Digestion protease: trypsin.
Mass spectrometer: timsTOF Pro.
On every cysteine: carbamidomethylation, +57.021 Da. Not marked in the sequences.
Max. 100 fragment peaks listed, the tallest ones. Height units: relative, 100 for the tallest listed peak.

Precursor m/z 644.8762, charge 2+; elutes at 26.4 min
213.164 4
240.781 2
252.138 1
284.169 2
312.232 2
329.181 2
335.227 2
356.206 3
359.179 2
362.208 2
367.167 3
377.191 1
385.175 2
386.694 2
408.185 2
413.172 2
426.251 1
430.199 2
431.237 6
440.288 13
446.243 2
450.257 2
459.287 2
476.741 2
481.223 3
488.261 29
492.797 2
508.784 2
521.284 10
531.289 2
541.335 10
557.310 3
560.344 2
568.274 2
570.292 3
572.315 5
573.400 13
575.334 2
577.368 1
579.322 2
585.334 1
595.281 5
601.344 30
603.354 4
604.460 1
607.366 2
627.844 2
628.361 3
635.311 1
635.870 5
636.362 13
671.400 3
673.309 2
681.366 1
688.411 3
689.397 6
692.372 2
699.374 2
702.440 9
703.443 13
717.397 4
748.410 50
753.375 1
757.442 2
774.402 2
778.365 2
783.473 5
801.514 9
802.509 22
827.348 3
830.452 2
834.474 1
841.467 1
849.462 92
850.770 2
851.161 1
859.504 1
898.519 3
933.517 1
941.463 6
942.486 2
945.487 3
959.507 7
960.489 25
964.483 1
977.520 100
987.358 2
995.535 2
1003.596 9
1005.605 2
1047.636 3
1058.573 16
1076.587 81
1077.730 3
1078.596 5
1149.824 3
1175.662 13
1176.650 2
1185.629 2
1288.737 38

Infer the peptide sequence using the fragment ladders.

Precursor record: m/z 644.8762 | charge 2+ | neutral mass 1287.738 Da.

Start at 19.018 (water plus a proton) and follow the y series from the C-terminus:
y 431.237: +412.219 = a gap, not read here
y 488.261: +57.024 = G
y 601.344: +113.083 = L/I
y 748.410: +147.066 = F
y 849.462: +101.052 = T
y 977.520: +128.058 = Q
y 1076.587: +99.067 = V
y 1175.662: +99.075 = V
MH+ exceeds the last y ion by 113.08, corresponding to L/I

b ions read from the N-terminal end; the starting point is a proton (1.007):
b2 213.164: +212.157 = a gap (could be L/I + V, in either order)
b3 312.232: +99.068 = V
b4 440.288: +128.056 = Q
b5 541.335: +101.047 = T
b6 688.411: +147.076 = F

The steps fix LVVQTFLG(412.219 Da), where a mass stands for residues that they leave open. Each L may be isoleucine.

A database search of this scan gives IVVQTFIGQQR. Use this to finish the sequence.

QQR accounts for the 412.219 gap (calc. 412.218).
Its calculated mass is 1287.730 Da, and the precursor gives 1287.738.

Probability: 99%
Labelled peaks:
- 213.164: b2
- 312.232: b3
- 329.181: internal VQT
- 362.208: internal TFI
- 431.237: y3
- 440.288: b4
- 446.243: internal FIGQ
- 488.261: y4
- 541.335: b5
- 579.322: y10-H2O(2+)
- 601.344: y5
- 635.870: p-H2O(2+)
- 636.362: p-NH3(2+)
- 688.411: b6
- 748.410: y6
- 783.473: b7-H2O
- 849.462: y7
- 959.507: y8-H2O
- 960.489: y8-NH3
- 977.520: y8
- 1058.573: y9-H2O
- 1076.587: y9
- 1175.662: y10
- 1288.737: p